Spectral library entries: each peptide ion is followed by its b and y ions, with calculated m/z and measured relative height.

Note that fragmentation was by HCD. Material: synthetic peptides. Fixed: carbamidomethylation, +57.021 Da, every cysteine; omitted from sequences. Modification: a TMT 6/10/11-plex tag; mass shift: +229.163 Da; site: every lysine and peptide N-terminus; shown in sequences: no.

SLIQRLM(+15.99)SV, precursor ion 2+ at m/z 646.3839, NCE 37
118.086 5 y1
205.118 30 y2
317.202 38 b1
352.154 7 y3
414.269 58 b5++
430.286 55 b2
470.811 18 b6++
543.370 100 b3
544.328 8 b7++
587.844 13 b8++
621.339 3 y5
671.429 34 b4
749.397 6 y6
827.530 3 b5
862.482 6 y7
975.566 7 y8

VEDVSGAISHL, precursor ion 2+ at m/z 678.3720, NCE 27
269.161 72 y2
329.239 7 b1
356.193 75 y3
458.281 8 b2
469.277 10 y4
573.308 30 b3
612.825 100 b10++
672.377 11 b4
684.367 7 y7
759.409 4 b5
783.436 21 y8
816.430 9 b6
887.467 39 b7
1000.551 71 b8
1087.583 80 b9

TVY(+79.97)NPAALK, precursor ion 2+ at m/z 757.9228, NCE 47
331.218 100 b1
376.276 65 y1
430.286 47 b2
489.360 26 y2
560.397 24 y3
631.434 6 y4
673.316 11 b3
728.487 23 y5
787.359 21 b4
842.530 2 y6
884.412 4 b5
955.449 5 b6
1026.486 1 b7

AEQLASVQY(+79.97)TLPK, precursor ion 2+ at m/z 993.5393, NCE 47
301.207 53 b1
376.276 37 y1
430.250 87 b2
473.328 96 y2
558.308 100 b3
586.413 5 y3
671.393 45 b4
687.460 3 y4
742.430 32 b5
829.462 26 b6
928.530 6 b7
1056.589 5 b8